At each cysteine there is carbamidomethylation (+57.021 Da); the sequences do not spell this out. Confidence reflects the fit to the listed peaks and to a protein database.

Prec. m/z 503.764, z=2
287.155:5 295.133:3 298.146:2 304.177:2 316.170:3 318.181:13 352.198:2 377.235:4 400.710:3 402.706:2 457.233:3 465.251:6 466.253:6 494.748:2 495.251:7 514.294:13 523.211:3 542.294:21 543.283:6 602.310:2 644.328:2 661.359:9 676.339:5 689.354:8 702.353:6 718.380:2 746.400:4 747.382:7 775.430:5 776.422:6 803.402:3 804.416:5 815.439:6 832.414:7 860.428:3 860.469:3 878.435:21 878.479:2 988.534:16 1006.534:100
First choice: FRTHFGGGK
ID confidence: 99%
PTMs: none
Formula: C46H67N15O11
Calculated mass: 1005.5144 Da
Matched intensity: 60%
Bond coverage: 6 of 8
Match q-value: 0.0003
Assignments:
| m/z | ion |
|---|---|
| 318.181 | y4 |
| 465.251 | y5 |
| 602.310 | y6 |
| 304.177 | b2 |
| 542.294 | b4 |
| 689.354 | b5 |
| 803.402 | b7 |
| 860.428 | b8 |
| 287.155 | b2-NH3 |
| 377.235 | a3 |
| 514.294 | a4 |
| 661.359 | a5 |
| 495.251 | p-NH3^2 |
| 1006.534 | p |

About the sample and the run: Organism of origin: Arabidopsis thaliana. Sample details: material: seedlings; time: 10 days; extract: anti-GFP immunoprecipitation. Proteins were proteolysed with trypsin. The mass spectrometer used was timsTOF Pro, with CID as the fragmentation method.